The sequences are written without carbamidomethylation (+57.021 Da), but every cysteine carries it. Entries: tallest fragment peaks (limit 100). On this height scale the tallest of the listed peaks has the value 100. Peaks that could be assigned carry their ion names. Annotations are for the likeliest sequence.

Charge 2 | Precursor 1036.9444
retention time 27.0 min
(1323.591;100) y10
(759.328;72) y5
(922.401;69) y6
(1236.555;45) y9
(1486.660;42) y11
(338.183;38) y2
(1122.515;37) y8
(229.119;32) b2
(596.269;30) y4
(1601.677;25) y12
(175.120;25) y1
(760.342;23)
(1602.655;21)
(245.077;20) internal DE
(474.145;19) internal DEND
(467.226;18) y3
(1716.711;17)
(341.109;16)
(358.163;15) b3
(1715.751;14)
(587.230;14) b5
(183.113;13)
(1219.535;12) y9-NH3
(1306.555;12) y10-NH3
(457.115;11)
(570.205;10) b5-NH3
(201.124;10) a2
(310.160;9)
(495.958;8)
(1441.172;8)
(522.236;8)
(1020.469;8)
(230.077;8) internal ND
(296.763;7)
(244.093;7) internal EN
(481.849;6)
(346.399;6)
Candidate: LDENDYSNSLYYEEYR [almost certain]
Mods: none; Molecular formula: C91H125N21O35; Theoretical neutral mass: 2071.8647 Da; Error: +4.6 ppm; Share of listed intensity explained: 79%; Bond coverage: 13 of 15; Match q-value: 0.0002; Stretches of unproven order: L1-D2, S9-L10

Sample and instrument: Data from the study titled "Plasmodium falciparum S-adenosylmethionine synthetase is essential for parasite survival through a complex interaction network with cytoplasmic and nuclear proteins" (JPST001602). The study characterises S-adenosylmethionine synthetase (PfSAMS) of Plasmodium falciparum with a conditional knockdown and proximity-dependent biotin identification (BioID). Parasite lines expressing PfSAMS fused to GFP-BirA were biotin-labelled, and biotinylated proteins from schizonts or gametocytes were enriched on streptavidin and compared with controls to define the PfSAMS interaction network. Sample details: organism: Plasmodium falciparum; strain: NF54; extract: streptavidin pull-down of biotinylated proteins; method: nanoLC-MS/MS Orbitrap Exploris 480 DDA positive mode. The digesting enzyme was trypsin. The data were collected using HCD fragmentation.